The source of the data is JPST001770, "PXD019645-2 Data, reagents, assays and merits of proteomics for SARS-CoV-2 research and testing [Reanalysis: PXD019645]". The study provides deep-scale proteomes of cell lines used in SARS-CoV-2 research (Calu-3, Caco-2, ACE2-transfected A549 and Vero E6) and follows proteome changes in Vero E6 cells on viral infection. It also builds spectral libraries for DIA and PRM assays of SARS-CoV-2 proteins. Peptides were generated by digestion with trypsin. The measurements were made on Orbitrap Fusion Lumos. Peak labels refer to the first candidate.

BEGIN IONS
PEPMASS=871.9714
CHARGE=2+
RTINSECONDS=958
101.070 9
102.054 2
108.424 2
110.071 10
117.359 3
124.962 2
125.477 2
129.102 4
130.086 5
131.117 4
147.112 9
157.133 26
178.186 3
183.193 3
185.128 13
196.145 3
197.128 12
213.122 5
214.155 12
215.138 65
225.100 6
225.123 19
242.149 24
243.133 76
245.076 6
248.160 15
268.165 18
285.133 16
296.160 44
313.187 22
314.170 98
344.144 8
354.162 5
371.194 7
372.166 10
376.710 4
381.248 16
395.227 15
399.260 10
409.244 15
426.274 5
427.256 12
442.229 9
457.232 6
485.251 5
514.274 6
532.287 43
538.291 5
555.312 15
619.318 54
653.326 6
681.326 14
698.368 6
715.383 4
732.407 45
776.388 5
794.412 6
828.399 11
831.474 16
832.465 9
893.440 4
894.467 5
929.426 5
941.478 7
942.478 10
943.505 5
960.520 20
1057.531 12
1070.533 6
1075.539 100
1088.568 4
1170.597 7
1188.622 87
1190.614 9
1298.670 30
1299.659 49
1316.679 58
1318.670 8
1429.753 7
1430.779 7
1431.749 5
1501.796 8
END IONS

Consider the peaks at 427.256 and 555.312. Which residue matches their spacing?
Gap 128.056: glutamine (Q), residue mass 128.059.

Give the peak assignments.
ion	m/z
y1	147.112
y2	248.160
y3	395.227
y4	532.287
y5	619.318
y6	732.407
y7	831.474
y8	960.520
y9	1075.539
y10	1188.622
y11	1316.679
y12	1429.753
y12++	715.383
b2	243.133
b3	314.170
b4	427.256
b5	555.312
y1-H2O	129.102
y1-NH3	130.086
y4-H2O	514.274
y9-H2O	1057.531
y11-H2O	1298.670
y11-NH3	1299.659
b2-H2O	225.123
b3-H2O	296.160
b4-H2O	409.244
b5-NH3	538.291
a1	102.054
a2	215.138
a4	399.260
int(LA-CO)	157.133
int(LA)	185.128
int(IQ-CO)	214.155
int(SH)	225.100
int(IQ)	242.149
int(DE)	245.076
int(HF)	285.133
int(AIQ)	313.187
int(DEV)	344.144
int(SHF)	372.166
int(LSHF)	485.251
imm. Q	101.070
imm. H	110.071

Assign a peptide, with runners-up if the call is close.
ELAIQIDEVLSHFTK - very strong

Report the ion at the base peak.
m/z 1075.539 is labelled y9, which refers to the last 9 residues (DEVLSHFTK), charge 1+.

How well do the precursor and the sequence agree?
+1.8 ppm, based on a calculated m/z of 871.9698.

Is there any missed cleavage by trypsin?
No.